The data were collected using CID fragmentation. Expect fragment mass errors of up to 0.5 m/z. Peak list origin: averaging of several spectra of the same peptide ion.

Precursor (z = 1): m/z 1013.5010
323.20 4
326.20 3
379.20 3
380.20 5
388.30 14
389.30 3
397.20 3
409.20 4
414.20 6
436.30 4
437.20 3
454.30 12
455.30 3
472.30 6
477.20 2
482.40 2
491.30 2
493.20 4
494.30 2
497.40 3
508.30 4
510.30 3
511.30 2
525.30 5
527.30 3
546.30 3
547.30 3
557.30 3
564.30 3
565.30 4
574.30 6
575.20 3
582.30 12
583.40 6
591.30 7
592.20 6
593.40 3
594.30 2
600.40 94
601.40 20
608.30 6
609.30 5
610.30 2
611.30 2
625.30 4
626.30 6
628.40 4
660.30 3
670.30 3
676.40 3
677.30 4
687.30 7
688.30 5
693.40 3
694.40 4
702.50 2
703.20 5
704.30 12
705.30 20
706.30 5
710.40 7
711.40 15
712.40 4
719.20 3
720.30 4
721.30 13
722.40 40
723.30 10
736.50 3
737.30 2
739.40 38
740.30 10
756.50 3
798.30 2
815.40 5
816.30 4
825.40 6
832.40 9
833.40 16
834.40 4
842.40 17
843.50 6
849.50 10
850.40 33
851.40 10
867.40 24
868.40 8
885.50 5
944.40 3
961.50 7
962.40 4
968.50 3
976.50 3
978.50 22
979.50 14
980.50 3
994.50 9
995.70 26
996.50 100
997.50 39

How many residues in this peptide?
Peptide length = 9 residues.

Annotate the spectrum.
* 388.30 = y3
* 600.40 = y5
* 842.40 = y7
* 739.40 = b7
* 867.40 = b8
* 582.30 = y5-H2O
* 721.30 = b7-H2O
* 849.50 = b8-H2O
* 850.40 = b8-NH3
* 711.40 = a7 or y6-NH3
* 996.50 = parent-NH3
* 389.30 = y3 isotope
* 583.40 = y5-H2O isotope
* 601.40 = y5 isotope
* 740.30 = b7 isotope
* 843.50 = y7 isotope
* 851.40 = b8-NH3 isotope
* 868.40 = b8 isotope

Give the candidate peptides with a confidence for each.
GNNQPDIQK, 99%

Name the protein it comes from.
Outer membrane protein Slp (slp, P37194), residues 28 to 36.

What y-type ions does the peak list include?
y3, y5 and y7.

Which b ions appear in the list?
b7 and b8.